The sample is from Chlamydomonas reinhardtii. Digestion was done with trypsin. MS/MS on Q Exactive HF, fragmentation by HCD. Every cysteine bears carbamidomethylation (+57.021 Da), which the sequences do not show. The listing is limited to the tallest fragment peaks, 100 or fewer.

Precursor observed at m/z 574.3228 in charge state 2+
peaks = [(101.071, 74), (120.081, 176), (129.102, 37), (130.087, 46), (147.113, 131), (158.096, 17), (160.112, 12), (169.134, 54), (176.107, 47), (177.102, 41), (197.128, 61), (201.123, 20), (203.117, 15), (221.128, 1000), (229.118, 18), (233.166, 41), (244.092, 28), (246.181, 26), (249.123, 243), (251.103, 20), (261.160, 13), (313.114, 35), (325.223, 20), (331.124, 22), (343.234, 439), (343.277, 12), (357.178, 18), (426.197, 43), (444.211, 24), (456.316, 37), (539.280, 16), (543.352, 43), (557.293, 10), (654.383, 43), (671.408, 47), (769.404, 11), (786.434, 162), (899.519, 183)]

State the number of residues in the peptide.
Residue count: 10.

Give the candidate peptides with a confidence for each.
TFLDQSLPVK (99%)

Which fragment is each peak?
101.071 Imm-Q, 120.081 Imm-F, 129.102 y1-H2O, 130.087 y1-NH3, 147.113 y1, 169.134 internal PV-CO, 197.128 internal PV, 201.123 internal SL, 221.128 a2, 229.118 internal LD, 233.166 internal FL-CO, 244.092 internal DQ, 246.181 y2, 249.123 b2, 261.160 internal FL, 313.114 internal DQS-H2O, 325.223 y3-H2O, 331.124 internal DQS, 343.234 y3, 357.178 internal LDQ, 444.211 internal LDQS, 456.316 y4, 543.352 y5, 654.383 y6-NH3, 671.408 y6, 769.404 y7-NH3, 786.434 y7, 899.519 y8

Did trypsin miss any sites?
Missed cleavages: none.

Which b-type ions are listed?
b2.

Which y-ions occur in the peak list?
y1, y2, y3, y4, y5, y6, y7 and y8.

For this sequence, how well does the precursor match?
Expected m/z 574.3215; deviation +2.2 ppm.